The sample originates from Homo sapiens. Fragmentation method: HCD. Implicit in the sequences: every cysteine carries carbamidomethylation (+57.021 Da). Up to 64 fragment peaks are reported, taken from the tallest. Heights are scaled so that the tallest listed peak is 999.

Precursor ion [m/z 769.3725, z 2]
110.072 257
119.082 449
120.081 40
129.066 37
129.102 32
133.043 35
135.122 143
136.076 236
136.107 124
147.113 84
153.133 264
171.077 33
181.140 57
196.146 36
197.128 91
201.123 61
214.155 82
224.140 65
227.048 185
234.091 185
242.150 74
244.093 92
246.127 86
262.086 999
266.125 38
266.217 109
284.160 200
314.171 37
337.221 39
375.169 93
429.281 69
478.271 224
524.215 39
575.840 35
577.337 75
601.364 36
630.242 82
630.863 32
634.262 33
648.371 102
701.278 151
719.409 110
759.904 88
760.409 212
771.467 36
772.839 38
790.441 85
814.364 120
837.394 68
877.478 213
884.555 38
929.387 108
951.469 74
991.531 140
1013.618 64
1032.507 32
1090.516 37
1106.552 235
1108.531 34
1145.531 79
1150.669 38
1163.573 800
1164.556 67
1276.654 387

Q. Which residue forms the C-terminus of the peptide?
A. That is lysine (K).

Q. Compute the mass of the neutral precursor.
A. 1536.730 Da, i.e. (m/z − 1.00728) × 2.

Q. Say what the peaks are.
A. 147.113 [y1] | 478.271 [y4] | 577.337 [y5] | 648.371 [y6] | 719.409 [y7] | 790.441 [y8] | 877.478 [y9] | 991.531 [y10] | 1106.552 [y11] | 1163.573 [y12] | 1276.654 [y13] | 262.086 [b2] | 375.169 [b3] | 129.102 [y1-H2O] | 234.091 [a2] | 242.150 [internal-AAV] | 133.043 [imm. C(cam)]

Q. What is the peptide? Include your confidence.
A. {"TCIGN[Deamidated]NSAAAVSMLK": "98%"}